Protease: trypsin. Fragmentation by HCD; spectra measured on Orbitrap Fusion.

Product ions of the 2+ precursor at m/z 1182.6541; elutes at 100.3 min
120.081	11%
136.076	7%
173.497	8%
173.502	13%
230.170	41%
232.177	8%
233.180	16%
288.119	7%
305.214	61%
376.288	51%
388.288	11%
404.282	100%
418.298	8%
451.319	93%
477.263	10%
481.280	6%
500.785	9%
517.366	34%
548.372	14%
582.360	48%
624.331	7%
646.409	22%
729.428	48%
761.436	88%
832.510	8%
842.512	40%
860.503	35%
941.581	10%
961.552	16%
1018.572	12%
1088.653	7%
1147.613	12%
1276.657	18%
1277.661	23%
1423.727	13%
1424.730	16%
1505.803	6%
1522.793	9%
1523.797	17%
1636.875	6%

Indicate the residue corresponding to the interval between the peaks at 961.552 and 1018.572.
With a residue mass of 57.021, glycine (G) matches the gap of 57.020.

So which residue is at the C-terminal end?
Lysine (K)

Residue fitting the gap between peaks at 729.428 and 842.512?
The step is 113.084; leucine or isoleucine (L/I) has residue mass 113.084 and matches it.

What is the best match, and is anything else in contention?
(+304.21)-VLEDVTGEEFVLFMK(+304.21)
Posterior probability: 99%

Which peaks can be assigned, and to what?
120.081 immonium F | 288.119 TGE internal | 305.214 intact tag | 376.288 a1 | 404.282 b1 | 451.319 y1 | 517.366 b2 | 582.360 y2 | 646.409 b3 | 729.428 y3 | 761.436 b4 | 832.510 a5 | 842.512 y4 | 860.503 b5 | 941.581 y5 | 961.552 b6 | 1018.572 b7 | 1088.653 y6 | 1147.613 b8 | 1276.657 b9 | 1277.661 b9 isotope | 1423.727 b10 | 1424.730 b10 isotope | 1522.793 b11

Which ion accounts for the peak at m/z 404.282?
It is b1 at m/z 404.282: the first residue (V), charge 1+.